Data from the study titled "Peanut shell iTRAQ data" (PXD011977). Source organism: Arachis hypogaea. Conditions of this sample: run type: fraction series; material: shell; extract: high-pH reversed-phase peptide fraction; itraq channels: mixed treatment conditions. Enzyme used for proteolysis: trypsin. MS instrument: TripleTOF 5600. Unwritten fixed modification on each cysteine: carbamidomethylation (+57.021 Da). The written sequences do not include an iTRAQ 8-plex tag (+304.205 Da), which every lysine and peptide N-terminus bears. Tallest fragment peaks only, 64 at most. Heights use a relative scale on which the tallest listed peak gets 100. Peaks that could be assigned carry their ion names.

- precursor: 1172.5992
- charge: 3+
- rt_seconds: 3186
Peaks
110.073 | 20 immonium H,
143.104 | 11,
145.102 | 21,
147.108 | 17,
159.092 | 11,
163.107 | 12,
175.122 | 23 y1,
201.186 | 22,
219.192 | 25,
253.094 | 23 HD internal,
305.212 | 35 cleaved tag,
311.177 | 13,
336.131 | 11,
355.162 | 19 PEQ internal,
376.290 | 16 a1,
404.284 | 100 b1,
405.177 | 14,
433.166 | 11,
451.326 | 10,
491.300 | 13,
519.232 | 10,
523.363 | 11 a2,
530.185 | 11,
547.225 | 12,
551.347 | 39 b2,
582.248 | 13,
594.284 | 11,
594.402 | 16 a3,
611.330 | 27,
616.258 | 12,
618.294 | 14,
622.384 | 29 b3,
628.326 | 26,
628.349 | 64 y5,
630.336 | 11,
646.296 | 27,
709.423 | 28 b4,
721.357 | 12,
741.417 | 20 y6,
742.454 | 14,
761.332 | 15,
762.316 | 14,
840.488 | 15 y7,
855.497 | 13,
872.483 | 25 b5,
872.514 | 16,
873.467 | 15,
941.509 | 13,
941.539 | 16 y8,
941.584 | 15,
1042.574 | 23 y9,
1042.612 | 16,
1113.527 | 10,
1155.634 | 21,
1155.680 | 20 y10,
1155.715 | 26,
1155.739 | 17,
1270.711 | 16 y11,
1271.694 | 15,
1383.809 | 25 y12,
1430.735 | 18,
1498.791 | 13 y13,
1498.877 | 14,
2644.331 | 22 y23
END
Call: VFASYPN[Deamidated]GYNVDFTHDIDLTTVLPEQVR
Confidence in the match: 45%
Runners-up: VFASYPNGYNVDFTHDIDLTTVLPEQVR picked at isotope +1 40%; VFASYPNGYN[Deamidated]VDFTHDIDLTTVLPEQVR 5%